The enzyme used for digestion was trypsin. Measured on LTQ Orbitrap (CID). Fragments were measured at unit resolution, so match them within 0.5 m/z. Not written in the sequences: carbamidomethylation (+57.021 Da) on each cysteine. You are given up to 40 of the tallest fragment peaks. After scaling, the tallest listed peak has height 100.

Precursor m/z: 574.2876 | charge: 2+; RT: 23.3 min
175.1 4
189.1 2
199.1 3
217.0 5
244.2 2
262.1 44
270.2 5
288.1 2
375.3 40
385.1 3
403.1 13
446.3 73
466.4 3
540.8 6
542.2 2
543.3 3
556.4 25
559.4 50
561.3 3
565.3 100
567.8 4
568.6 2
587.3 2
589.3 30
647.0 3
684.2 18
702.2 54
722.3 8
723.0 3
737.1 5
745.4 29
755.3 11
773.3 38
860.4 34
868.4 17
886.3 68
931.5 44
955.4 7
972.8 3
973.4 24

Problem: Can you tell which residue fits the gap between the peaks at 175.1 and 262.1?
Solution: The separation is 87.0, consistent with serine (S) at residue mass 87.0.

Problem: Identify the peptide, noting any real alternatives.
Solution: DTADWIALSR
Estimated probability: 99%

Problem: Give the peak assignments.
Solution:
175.1 → y1 +R
262.1 → y2 +S
375.3 → y3 +L
446.3 → y4 +A
559.4 → y5 +I
745.4 → y6 +W
860.4 → y7 +D
931.5 → y8 +A
466.4 → y8 2+
217.0 → b2 +DT
288.1 → b3 +A
403.1 → b4 +D
589.3 → b5 +W
702.2 → b6 +I
773.3 → b7 +A
886.3 → b8 +L
973.4 → b9 +S
244.2 → y2-H2O
199.1 → b2-H2O
270.2 → b3-H2O
385.1 → b4-H2O
684.2 → b6-H2O
755.3 → b7-H2O
868.4 → b8-H2O
955.4 → b9-H2O
189.1 → a2
561.3 → a5
565.3 → p-H2O 2+

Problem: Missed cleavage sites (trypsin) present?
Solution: There are none.

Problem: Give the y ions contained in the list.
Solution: y1, y2, y3, y4, y5, y6, y7 and y8.

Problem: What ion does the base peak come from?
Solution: The ion observed at m/z 565.3 is p-H2O 2+. It represents the whole peptide after loss of water.